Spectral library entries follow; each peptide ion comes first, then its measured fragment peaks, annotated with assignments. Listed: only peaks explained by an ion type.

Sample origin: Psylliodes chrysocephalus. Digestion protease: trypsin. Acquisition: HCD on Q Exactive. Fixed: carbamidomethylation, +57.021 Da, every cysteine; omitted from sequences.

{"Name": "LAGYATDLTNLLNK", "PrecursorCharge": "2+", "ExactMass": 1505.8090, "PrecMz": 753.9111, "moz": [129.102, 130.086, 136.076, 147.113, 157.133, 173.092, 185.128, 193.097, 199.181, 207.112, 221.092, 227.174, 228.135, 235.109, 242.150, 244.128, 261.156, 288.118, 292.129, 329.181, 363.166, 374.242, 377.218, 393.176, 405.214, 442.267, 448.257, 476.255, 487.326, 542.804, 559.284, 584.336, 601.367, 624.331, 652.846, 674.312, 688.364, 692.324, 702.416, 744.903, 815.499, 930.525, 1014.541, 1031.574, 1085.592, 1102.610, 1265.674, 1305.657, 1322.694, 1393.729], "i": [33, 11, 74, 28, 75, 5, 86, 52, 6, 6, 32, 6, 6, 10, 87, 8, 49, 4, 52, 10, 38, 34, 79, 5, 17, 7, 22, 8, 17, 12, 6, 5, 21, 5, 12, 4, 7, 6, 41, 8, 32, 50, 5, 100, 8, 98, 10, 5, 46, 11], "ann": ["y1-H2O", "y1-NH3", "imm. Y", "y1", "a2", "int. AT", "b2", "int. GY-CO", "int. LL-CO", "int. YA-CO", "int. GY", "int. LL", "int. NL", "int. YA", "b3", "y2-NH3", "y2", "int. ATD", "int. AGY", "int. LTN", "int. AGYA", "y3", "a4", "int. GYAT", "b4", "int. LTNL", "a5", "b5", "y4", "y10-H2O^2", "b6-H2O", "y5-NH3", "y5", "y11-H2O^2", "y12-H2O^2", "b7-H2O", "y13-H2O^2", "b7", "y6", "precursor-H2O^2", "y7", "y8", "y9-NH3", "y9", "y10-NH3", "y10", "y11", "y12-NH3", "y12", "y13"]}
Est. probability: 99%